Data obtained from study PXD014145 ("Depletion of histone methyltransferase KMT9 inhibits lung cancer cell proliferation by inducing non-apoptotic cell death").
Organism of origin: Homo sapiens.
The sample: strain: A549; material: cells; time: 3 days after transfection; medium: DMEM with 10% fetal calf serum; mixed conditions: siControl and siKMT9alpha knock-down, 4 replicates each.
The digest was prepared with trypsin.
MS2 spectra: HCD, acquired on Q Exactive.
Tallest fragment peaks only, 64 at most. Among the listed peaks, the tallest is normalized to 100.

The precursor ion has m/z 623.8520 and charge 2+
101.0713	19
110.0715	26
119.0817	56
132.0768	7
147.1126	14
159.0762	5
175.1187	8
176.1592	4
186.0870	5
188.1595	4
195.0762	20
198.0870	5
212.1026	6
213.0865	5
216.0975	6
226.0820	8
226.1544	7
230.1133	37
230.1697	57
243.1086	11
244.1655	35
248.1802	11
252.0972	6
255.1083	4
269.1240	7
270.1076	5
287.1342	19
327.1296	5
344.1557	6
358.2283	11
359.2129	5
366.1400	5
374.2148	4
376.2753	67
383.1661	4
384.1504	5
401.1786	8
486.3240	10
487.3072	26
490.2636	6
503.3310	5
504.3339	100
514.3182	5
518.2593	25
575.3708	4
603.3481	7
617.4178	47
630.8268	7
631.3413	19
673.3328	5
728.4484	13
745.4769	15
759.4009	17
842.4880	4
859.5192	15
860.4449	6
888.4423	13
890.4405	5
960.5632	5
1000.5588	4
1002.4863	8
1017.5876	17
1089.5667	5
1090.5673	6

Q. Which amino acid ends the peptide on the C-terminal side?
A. Lysine (K).

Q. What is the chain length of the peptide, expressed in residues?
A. The peptide has 9 residues.

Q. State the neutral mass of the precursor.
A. It is 1245.689 Da, since (m/z − 1.00728) × 2 gives that value.

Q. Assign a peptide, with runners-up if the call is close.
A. TQGTNQIQK[TMT6plex] 0.99

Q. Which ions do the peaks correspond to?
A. imm(Q) 101.0713, GT internal 159.0762, QG internal 186.0870, TN-H2O internal 198.0870, b_2-H2O 212.1026, b_2-NH3 213.0865, TN internal 216.0975, b_2 230.1133, whole tag 230.1697, NQ internal 243.1086, b_3-H2O 269.1240, b_3-NH3 270.1076, b_3 287.1342, TNQ internal 344.1557, y_1 376.2753, QGTN internal 401.1786, y_2-H2O 486.3240, y_2-NH3 487.3072, y_2 504.3339, y_3 617.4178, y_4-NH3 728.4484, y_4 745.4769, y_5-NH3 842.4880, y_5 859.5192, y_6 960.5632, y_7-NH3 1000.5588, y_7 1017.5876